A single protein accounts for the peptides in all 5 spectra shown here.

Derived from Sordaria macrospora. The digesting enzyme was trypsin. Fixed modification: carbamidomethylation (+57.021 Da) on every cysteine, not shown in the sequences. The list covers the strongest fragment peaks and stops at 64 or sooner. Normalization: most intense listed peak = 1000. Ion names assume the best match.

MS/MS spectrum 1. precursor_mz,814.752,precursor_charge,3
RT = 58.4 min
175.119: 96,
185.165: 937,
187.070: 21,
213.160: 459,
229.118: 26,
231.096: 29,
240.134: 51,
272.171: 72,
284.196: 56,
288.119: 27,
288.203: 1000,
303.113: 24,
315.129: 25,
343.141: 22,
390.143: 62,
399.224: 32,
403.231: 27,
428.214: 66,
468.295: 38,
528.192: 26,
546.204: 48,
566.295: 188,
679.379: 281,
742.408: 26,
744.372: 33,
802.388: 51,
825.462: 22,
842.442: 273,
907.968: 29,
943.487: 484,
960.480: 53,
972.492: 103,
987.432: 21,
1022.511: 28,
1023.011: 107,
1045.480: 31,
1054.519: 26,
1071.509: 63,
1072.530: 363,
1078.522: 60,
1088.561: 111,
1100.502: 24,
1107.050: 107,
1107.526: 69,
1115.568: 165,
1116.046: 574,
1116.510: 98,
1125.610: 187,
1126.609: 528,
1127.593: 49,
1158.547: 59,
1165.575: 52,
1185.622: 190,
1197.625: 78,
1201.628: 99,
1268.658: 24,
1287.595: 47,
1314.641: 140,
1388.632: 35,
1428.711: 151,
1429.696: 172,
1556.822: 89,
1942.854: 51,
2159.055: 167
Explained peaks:
288.203	y(2)
185.165	a(2)
943.487	y(7)
213.160	b(2)
1072.530	y(8)
679.379	y(5)
842.442	y(6)
1185.622	y(9)
566.295	y(4)
2159.055	y(17)
1428.711	y(11)
1314.641	y(10)
1107.050	y(18)-NH3^2+
175.119	y(1)
1556.822	y(12)
1071.509	y(17)-NH3^2+
284.196	b(3)
399.224	b(4)
231.096	TE internal
1022.511	y(16)^2+
288.119	ADT internal
403.231	y(3)
229.118	DL internal
1054.519	y(8)-H2O
187.070	AD internal
Plausible peptides: {"LVADTEEKKNELETYIYDLR": "confident, 99%"}

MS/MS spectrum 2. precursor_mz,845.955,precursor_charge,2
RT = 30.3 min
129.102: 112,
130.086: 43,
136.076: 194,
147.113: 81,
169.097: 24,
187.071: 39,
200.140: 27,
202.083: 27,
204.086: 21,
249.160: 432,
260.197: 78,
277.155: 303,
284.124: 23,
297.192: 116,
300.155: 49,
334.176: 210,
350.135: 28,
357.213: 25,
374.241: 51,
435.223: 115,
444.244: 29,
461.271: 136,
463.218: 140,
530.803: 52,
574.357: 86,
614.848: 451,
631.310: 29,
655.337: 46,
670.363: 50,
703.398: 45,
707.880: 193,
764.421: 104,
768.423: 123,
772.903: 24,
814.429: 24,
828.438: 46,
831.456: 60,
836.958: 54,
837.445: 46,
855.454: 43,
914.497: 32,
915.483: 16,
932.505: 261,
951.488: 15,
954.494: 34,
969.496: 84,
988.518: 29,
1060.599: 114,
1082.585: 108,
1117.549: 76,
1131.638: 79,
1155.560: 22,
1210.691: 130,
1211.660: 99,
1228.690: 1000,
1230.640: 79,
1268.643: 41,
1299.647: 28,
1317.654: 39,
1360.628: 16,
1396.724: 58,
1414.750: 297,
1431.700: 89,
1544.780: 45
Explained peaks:
1228.690	y(11)
614.848	y(11)^2+
249.160	a(2)
277.155	b(2)
1414.750	y(13)
932.505	y(8)
334.176	b(3)
136.076	imm. Y
707.880	y(13)^2+
463.218	b(4)
461.271	y(4)
297.192	PAK internal
435.223	a(4)
1060.599	y(9)
129.102	y(1)-H2O
764.421	y(14)^2+
1211.660	y(11)-NH3
1431.700	b(13)
574.357	y(5)
147.113	y(1)
1131.638	y(10)
1230.640	b(11)
260.197	y(2)
1117.549	b(10)
831.456	y(7)
530.803	y(9)^2+
374.241	y(3)
670.363	y(12)-H2O^2+
300.155	LGE internal
837.445	p-NH3^2+
655.337	PAKTQE internal
703.398	y(6)
130.086	y(1)-NH3
187.071	GE internal
914.497	y(8)-H2O
444.244	y(4)-NH3
631.310	b(6)
988.518	b(9)
1299.647	b(12)-H2O
200.140	AK internal
202.083	SN internal
357.213	y(3)-NH3
169.097	PA internal
772.903	b(14)^2+
814.429	y(7)-NH3
284.124	GEP internal
915.483	y(8)-NH3
Plausible peptides: {"YLGEPAKTQEISNLK": "confident, 99%"}

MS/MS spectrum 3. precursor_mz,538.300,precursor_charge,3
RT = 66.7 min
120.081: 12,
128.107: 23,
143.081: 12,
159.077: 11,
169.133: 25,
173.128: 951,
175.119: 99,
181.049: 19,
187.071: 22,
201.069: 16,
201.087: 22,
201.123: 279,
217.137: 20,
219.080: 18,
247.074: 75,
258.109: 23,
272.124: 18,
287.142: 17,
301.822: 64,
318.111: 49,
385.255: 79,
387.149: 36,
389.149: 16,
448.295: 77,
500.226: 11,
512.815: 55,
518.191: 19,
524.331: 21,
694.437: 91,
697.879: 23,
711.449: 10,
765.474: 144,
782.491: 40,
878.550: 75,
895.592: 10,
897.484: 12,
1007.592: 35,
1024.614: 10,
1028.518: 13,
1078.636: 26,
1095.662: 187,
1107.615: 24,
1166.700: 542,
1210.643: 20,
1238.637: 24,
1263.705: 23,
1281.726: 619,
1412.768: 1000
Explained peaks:
1412.768	y(13)
173.128	a(2)
1281.726	y(12)
1166.700	y(11)
201.123	b(2)
1095.662	y(10)
765.474	y(7)-NH3
175.119	y(1)
694.437	y(6)-NH3
385.255	y(3)
448.295	y(8)^2+
247.074	MD internal
878.550	y(8)-NH3
512.815	y(9)^2+
318.111	MDA internal
782.491	y(7)
387.149	DAAE internal
1007.592	y(9)-NH3
1078.636	y(10)-NH3
258.109	DAA internal
1263.705	y(12)-H2O
697.879	y(13)-H2O^2+
187.071	DA internal
201.087	AE internal
524.331	y(4)-NH3
219.080	MD-CO internal
272.124	AAE internal
389.149	MDAA internal
143.081	AA internal
159.077	DA-CO internal
Plausible peptides: {"SLMDAAEIAGLRPLR": "confident, 99%"}

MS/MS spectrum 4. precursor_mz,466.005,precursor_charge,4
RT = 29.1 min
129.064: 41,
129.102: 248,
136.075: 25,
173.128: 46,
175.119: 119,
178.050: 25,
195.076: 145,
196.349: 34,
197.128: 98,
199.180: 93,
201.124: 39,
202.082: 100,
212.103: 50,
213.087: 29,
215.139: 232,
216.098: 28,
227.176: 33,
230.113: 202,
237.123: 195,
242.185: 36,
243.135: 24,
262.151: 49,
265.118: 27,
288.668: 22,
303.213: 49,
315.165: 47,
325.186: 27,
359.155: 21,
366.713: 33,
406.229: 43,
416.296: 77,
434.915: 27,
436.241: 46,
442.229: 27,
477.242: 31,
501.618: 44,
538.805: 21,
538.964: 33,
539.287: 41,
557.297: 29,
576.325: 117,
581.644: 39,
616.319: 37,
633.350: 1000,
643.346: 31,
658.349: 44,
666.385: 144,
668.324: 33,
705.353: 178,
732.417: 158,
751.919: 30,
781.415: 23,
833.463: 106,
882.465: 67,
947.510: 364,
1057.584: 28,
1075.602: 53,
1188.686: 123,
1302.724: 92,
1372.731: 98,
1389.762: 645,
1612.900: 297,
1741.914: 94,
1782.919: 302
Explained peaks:
633.350	y(5)
1389.762	y(12)
947.510	y(8)
215.139	EI-CO internal
230.113	b(2)
732.417	y(6)
1188.686	y(10)
175.119	y(1)
576.325	y(4)
833.463	y(7)
202.082	SN internal
1372.731	y(12)-NH3
1302.724	y(11)
416.296	y(3)
1075.602	y(9)
212.103	b(2)-H2O
303.213	y(2)
315.165	ISN internal
173.128	IS-CO internal
501.618	y(13)^3+
201.124	IS internal
616.319	y(5)-NH3
242.185	LK internal
366.713	y(6)^2+
643.346	b(12)^2+
751.919	y(13)^2+
213.087	b(2)-NH3
216.098	NT internal
1057.584	y(9)-H2O
434.915	y(11)^3+
243.135	EI internal
288.668	y(4)^2+
359.155	b(3)
Plausible peptides: {"TQEISNLKNTVGCLKR": "confident, 99%"}

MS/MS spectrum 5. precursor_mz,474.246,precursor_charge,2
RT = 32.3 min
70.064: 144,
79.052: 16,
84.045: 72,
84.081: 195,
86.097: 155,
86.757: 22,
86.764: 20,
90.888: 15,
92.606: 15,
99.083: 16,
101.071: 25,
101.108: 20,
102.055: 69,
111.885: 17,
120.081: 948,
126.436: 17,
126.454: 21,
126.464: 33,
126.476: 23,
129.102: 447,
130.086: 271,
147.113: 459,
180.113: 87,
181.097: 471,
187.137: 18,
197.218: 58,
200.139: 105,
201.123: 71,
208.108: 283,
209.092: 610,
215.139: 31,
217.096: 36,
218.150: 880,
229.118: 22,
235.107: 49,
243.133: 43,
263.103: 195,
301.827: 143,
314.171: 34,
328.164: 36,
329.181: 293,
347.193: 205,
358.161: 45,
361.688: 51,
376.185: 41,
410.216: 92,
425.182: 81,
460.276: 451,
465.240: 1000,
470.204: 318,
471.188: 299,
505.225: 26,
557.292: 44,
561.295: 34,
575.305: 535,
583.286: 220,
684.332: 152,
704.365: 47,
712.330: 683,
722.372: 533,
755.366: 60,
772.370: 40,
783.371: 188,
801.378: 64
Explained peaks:
465.240	p-H2O^2+
120.081	imm. F
218.150	y(2)
712.330	b(6)-H2O
209.092	b(2)-NH3
575.305	y(5)
722.372	y(6)
147.113	y(1)
460.276	y(4)
129.102	y(1)-H2O
470.204	b(4)-H2O
471.188	b(4)-NH3
329.181	y(3)-H2O
208.108	b(2)-H2O
130.086	y(1)-NH3
583.286	b(5)-H2O
347.193	y(3)
263.103	FD internal
84.081	imm. K-NH3
783.371	b(7)-H2O
86.097	imm. L/I
70.064	imm. P
200.139	y(2)-H2O
410.216	y(7)^2+
84.045	imm. E-H2O
201.123	y(2)-NH3
102.055	imm. E
801.378	b(7)
361.688	y(6)^2+
235.107	FD-CO internal
704.365	y(6)-H2O
358.161	DLE internal
557.292	y(5)-H2O
243.133	LE internal
376.185	FDL internal
314.171	LEA internal
215.139	LE-CO internal
101.071	a(1)
229.118	DL internal
101.108	imm. K
Plausible peptides: {"QPFDLEAK": "confident, 99%"}

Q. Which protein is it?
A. Heat shock protein Hsp88 (SMACR_01721, A0A8S8ZYJ1).

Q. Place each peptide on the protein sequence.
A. YLGEPAKTQEISNLK (47-61), TQEISNLKNTVGCLKR (54-69), SLMDAAEIAGLRPLR (154-168), QPFDLEAK (438-445), LVADTEEKKNELETYIYDLR (567-586).

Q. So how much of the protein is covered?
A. Covered residues: 66/707 (9%).